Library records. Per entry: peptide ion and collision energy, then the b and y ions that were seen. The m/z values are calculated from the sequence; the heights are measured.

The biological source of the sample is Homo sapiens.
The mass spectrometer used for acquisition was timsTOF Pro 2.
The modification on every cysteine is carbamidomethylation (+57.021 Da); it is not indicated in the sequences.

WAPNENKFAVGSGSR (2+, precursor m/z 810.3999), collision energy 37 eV
258.1237 / 48 <b2>
406.2045 / 42 <y4>
463.2259 / 84 <y5>
469.2194 / 51 <b4>
562.2944 / 42 <y6>
633.3315 / 12 <y7>
780.3999 / 100 <y8>
908.4948 / 55 <y9>
1022.5378 / 13 <y10>
1151.5803 / 49 <y11>
1157.5739 / 25 <b10>
1265.6233 / 53 <y12>
1301.6273 / 31 <b12>
1362.6760 / 32 <y13>

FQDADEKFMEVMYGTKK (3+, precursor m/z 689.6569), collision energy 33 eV
275.2078 / 77 <y2>
276.1343 / 98 <b2>
364.1940 / 60 <y6^2+>
391.1612 / 13 <b3>
433.2769 / 64 <y4>
577.2253 / 27 <b5>
596.3402 / 100 <y5>
617.3040 / 51 <y10^2+>
681.3514 / 35 <y11^2+>
727.3807 / 69 <y6>
745.8727 / 61 <y12^2+>
803.3862 / 30 <y13^2+>
826.4492 / 13 <y7>
838.9048 / 72 <y14^2+>
896.4182 / 40 <y15^2+>
955.4918 / 30 <y8>
960.4475 / 28 <y16^2+>
1086.5322 / 12 <y9>
1233.6006 / 31 <y10>
1241.5143 / 35 <b10>

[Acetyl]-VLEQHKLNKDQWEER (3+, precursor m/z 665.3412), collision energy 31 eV
304.1616 / 11 <y2>
433.2041 / 30 <y3>
445.7584 / 66 <b7^2+>
495.7356 / 100 <y7^2+>
552.7571 / 21 <y8^2+>
609.2991 / 46 <y9^2+>
619.2834 / 12 <y4>
624.3408 / 11 <b10^2+>
673.3466 / 26 <y10^2+>
741.8760 / 23 <y11^2+>
747.3420 / 11 <y5>
781.4097 / 38 <b12^2+>
862.3690 / 44 <y6>
870.4266 / 36 <y13^2+>
926.9686 / 48 <y14^2+>
1104.5068 / 38 <y8>

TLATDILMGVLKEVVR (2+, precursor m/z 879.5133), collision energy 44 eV
215.1390 / 25 <b2>
286.1761 / 15 <b3>
502.2508 / 100 <b5>
502.2984 / 32 <y4>
615.3348 / 86 <b6>
630.3933 / 18 <y5>
728.4189 / 42 <b7>
743.4774 / 59 <y6>
842.5458 / 48 <y7>
859.4594 / 12 <b8>
899.5673 / 78 <y8>
916.4808 / 58 <b9>
1015.5493 / 65 <b10>
1030.6078 / 58 <y9>
1128.6333 / 85 <b11>
1143.6918 / 52 <y10>
1256.7283 / 13 <b12>
1256.7759 / 40 <y11>
1371.8029 / 12 <y12>
1385.7709 / 34 <b13>
1472.8505 / 12 <y13>

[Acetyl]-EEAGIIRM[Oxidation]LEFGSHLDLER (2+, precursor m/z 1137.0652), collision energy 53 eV
372.1401 / 37 <b3>
429.1616 / 100 <b4>
542.2457 / 79 <b5>
1071.5503 / 67 <b9>
1404.6827 / 22 <b12>

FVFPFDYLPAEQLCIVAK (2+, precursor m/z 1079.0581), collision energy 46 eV
218.1499 / 15 <y2>
247.1441 / 18 <b2>
317.2183 / 15 <y3>
394.2125 / 38 <b3>
430.3024 / 27 <y4>
491.2653 / 3 <b4>
590.3331 / 13 <y5>
638.3337 / 15 <b5>
703.4171 / 5 <y6>
753.3607 / 16 <b6>
831.4757 / 12 <y7>
916.4240 / 9 <b7>
960.5183 / 21 <y8>
1029.5081 / 26 <b8>
1031.5554 / 6 <y9>
1126.5608 / 5 <b9>
1128.6082 / 100 <y10>
1197.5979 / 5 <b10>
1241.6923 / 32 <y11>
1326.6405 / 5 <b11>
1404.7555 / 9 <y12>
1519.7825 / 13 <y13>
1567.7832 / 14 <b13>
1666.8510 / 5 <y14>

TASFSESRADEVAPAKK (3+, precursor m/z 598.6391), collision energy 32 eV
260.1241 / 35 <b3>
275.2078 / 10 <y2>
443.2976 / 83 <y4>
514.3348 / 21 <y5>
586.3251 / 59 <y11^2+>
613.4032 / 32 <y6>
650.8464 / 68 <y12^2+>
694.3624 / 100 <y13^2+>
767.8966 / 32 <y14^2+>
811.4127 / 87 <y15^2+>
846.9312 / 10 <y16^2+>
857.4727 / 19 <y8>
928.5098 / 28 <y9>
937.4374 / 19 <b9>
1181.5070 / 9 <b11>

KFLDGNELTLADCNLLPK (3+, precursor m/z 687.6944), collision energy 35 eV
244.1656 / 65 <y2>
357.2496 / 73 <y3>
372.7073 / 97 <y6^2+>
459.2400 / 41 <b8^2+>
504.2816 / 49 <b4>
509.7638 / 35 <b9^2+>
561.3031 / 45 <b5>
572.8052 / 100 <y10^2+>
584.3766 / 65 <y5>
601.8244 / 51 <b11^2+>
659.3379 / 14 <b12^2+>
675.3461 / 18 <b6>
744.4073 / 15 <y6>
796.3747 / 69 <b14^2+>
804.3887 / 96 <b7>
859.4342 / 32 <y7>
917.4727 / 51 <b8>
930.4713 / 55 <y8>
1018.5204 / 17 <b9>
1043.5554 / 18 <y9>
1144.6030 / 30 <y10>
1477.6991 / 70 <b13>

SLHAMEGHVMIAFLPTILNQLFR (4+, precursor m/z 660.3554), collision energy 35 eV
409.2194 / 28 <b4>
435.2714 / 29 <y3>
481.7293 / 99 <b9^2+>
547.2495 / 82 <b10^2+>
563.3300 / 33 <y4>
603.7916 / 55 <b11^2+>
639.3101 / 19 <b12^2+>
677.3729 / 60 <y5>
712.8443 / 100 <b13^2+>
790.4570 / 14 <y6>
903.5411 / 62 <y7>

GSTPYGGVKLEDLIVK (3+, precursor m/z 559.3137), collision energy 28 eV
359.2653 / 44 <y3>
415.2551 / 57 <y7^2+>
472.3493 / 62 <y4>
479.3026 / 59 <y8^2+>
545.2824 / 24 <b11^2+>
557.3475 / 31 <y10^2+>
585.8583 / 52 <y11^2+>
587.3763 / 57 <y5>
667.3900 / 48 <y12^2+>
715.9163 / 100 <y13^2+>
716.4189 / 67 <y6>
766.4401 / 97 <y14^2+>
829.5029 / 11 <y7>
957.5979 / 11 <y8>

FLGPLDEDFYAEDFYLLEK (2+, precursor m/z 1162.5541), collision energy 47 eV
389.2395 / 49 <y3>
528.3181 / 71 <b5>
1127.5619 / 100 <y9>
1290.6252 / 73 <y10>
1437.6936 / 94 <y11>